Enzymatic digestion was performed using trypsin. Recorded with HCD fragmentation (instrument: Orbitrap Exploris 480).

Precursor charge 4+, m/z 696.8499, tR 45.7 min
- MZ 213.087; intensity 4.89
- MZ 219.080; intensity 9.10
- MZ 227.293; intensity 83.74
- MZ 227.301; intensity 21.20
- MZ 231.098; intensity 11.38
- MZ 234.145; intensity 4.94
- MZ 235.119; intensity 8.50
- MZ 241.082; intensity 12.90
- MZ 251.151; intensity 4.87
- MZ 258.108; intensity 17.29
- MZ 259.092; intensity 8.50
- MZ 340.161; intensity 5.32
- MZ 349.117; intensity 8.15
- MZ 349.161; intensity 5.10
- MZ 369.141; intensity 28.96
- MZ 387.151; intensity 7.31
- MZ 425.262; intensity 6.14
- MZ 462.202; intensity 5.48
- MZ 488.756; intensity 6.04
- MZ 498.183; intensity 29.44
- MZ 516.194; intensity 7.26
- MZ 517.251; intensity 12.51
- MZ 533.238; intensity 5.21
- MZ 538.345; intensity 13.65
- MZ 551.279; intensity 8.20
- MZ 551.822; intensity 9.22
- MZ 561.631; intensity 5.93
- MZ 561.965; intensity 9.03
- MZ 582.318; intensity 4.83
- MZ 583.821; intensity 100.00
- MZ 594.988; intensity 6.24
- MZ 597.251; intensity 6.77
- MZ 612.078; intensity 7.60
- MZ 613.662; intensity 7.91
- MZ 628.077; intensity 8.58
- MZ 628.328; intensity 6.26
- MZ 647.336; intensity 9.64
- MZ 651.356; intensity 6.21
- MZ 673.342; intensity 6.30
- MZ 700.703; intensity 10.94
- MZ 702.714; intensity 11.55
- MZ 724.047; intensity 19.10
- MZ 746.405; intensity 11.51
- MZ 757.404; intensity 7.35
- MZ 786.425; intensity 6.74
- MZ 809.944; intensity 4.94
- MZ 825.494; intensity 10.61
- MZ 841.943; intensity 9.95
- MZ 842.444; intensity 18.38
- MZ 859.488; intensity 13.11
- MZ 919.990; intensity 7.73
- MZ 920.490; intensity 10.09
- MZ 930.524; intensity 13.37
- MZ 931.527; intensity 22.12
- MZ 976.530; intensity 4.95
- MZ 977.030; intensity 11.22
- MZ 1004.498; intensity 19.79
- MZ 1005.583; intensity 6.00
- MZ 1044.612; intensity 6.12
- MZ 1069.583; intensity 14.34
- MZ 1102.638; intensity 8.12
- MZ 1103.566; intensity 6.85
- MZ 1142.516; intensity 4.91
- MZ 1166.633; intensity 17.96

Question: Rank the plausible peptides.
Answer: EEQEVAM[Oxidation]LGVPHNPAPPM[Oxidation]STVIHIR
Posterior probability: 0.99

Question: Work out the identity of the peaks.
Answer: internal-AM[Oxidation] = 219.08 | a2 = 231.10 | internal-PH = 235.12 | b2-H2O = 241.08 | internal-IH = 251.15 | internal-EQ = 258.11 | b2 = 259.09 | internal-PHN = 349.16 | b3-H2O = 369.14 | b3 = 387.15 | y3 = 425.26 | b4-H2O = 498.18 | b4 = 516.19 | internal-PHNPA = 517.25 | y4 = 538.35 | y10-CH4SO++ = 551.82 | y15+++ = 561.63 | y15+++ 13C = 561.97 | y10++ = 583.82 | b5-H2O = 597.25 | y17+++ = 613.66 | y18+++ = 651.36 | y20+++ = 724.05 | y15-CH4SO++ = 809.94 | y7 = 825.49 | y15++ = 841.94 | y15++ 13C = 842.44 | y17++ = 919.99 | y17++ 13C = 920.49 | y18++ = 976.53 | y18++ 13C = 977.03 | y9-CH4SO = 1005.58 | y9 = 1069.58 | y10-CH4SO = 1102.64 | y10 = 1166.63
Probably co-isolated: NSM[Oxidation]IALVDNLASK (2+, m/z 696.36): y2 = 234.15 | b3 = 349.12 | b4 = 462.20 | b5 = 533.24 | y6 = 647.34 | y7 = 746.41 | y8 = 859.49 | y9 = 930.52